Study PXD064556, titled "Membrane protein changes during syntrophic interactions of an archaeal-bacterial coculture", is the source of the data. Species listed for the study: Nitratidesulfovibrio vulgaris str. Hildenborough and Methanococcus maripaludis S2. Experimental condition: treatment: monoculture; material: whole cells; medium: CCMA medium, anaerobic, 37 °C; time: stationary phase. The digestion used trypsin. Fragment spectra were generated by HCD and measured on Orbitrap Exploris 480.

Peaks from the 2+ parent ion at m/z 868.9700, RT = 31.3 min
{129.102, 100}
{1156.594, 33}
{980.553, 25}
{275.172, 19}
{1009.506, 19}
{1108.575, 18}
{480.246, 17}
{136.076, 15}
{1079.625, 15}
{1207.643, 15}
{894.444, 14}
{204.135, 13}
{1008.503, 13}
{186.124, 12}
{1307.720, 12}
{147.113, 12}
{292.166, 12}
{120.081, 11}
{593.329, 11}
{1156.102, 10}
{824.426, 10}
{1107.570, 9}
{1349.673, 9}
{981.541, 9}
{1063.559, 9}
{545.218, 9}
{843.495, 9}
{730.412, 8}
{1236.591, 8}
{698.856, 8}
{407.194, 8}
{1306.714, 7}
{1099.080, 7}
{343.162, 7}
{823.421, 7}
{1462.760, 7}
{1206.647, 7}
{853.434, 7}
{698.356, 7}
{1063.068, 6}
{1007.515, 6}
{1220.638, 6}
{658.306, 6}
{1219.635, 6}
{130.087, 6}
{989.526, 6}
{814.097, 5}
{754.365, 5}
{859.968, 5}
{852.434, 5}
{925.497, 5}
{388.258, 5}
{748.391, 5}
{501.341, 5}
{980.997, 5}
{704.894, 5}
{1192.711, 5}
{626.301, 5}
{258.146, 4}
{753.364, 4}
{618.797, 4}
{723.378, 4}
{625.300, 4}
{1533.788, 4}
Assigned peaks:
147.11 y1
204.14 y2
275.17 y3
388.26 y4
501.34 y5
730.41 y7
843.50 y8
980.55 y9
1079.63 y10
1192.71 y11
704.89 y13^2+
545.22 b6
658.31 b7
894.44 b9
1007.52 b10
1236.59 b12
618.80 b12^2+
1349.67 b13
1462.76 b14
1533.79 b15
129.10 y1-18
130.09 y1-17
186.12 y2-18
258.15 y3-17
723.38 b14-17^2+
859.97 parent-18^2+
343.16 internal IND
Hits:
1) AGAETDIVHINDLIAGK [almost certain]
PTMs: none
Elemental formula: C75H125N21O26
Theoretical neutral mass: 1735.9105 Da
Share of listed intensity explained: 49%
Bond coverage: 11 of 16
Organism: Methanococcus maripaludis
Neutral mass: 1735.925 Da
Residues whose order the peaks leave open: A1-E4, T5-D6, N11-D12
Probable second peptide in the scan: YKDAFQVEEGKVVVNATEIGFEK (3+), giving b2 292.17, b3 407.19, y4 480.25, y5 593.33, b5 625.30, b6 753.36, y7 823.42, y9 1008.50, y10 1107.57, y11 1206.65